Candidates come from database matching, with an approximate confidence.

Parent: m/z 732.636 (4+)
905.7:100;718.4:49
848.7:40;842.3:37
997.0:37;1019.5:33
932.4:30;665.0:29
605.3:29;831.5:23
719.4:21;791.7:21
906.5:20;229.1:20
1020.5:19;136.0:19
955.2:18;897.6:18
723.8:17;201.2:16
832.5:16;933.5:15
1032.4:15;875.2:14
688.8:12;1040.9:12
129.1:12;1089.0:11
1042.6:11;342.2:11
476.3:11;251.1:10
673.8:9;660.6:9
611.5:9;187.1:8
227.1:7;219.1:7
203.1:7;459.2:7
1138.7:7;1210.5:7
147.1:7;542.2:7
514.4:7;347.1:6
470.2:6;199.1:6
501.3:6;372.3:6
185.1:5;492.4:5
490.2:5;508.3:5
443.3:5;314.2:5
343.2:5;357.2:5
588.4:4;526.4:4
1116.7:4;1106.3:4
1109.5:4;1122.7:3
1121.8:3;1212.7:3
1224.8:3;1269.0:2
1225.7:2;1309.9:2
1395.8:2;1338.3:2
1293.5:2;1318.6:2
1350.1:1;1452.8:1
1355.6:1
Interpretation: VELAEKANKLQNELDNVSTLLEEAEK
Certainty: high
Chemical formula: C125H211N33O47
Share of listed intensity explained: 53%
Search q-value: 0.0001
Species: Mus musculus
Precursor neutral mass: 2926.515 Da
Residues whose order the peaks leave open: V1-E2, A4-E5, K6-K9, L10-Q11, N12-D15, A24-E25
Marked peaks:
| m/z | ion |
|---|---|
| 129.1 | y(1)-H2O |
| 147.1 | y(1) |
| 201.2 | a(2) |
| 229.1 | b(2) |
| 314.2 | a(3) |
| 342.2 | b(3) |
| 347.1 | y(3) |
| 459.2 | y(4)-NH3 |
| 476.3 | y(4) |
| 492.4 | b(9)^2 |
| 514.4 | a(5) |
| 542.2 | b(5) |
| 605.3 | y(5) |
| 718.4 | y(6) |
| 719.4 | y(6) isotope |
| 831.5 | y(7) |
| 832.5 | y(7) isotope |
| 848.7 | b(15)^2 |
| 905.7 | b(16)^2 |
| 932.4 | y(8) |
| 933.5 | y(8) isotope |
| 955.2 | b(17)^2 |
| 1019.5 | y(9) |
| 1020.5 | y(9) isotope |
| 1224.8 | b(11) |
| 1225.7 | b(11) isotope |

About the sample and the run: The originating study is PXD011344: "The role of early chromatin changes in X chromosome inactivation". The sample material stems from Mus musculus. Protease for the digest: trypsin. Instrument: Orbitrap Fusion, HCD. Expect fragment mass errors of up to 0.5 m/z.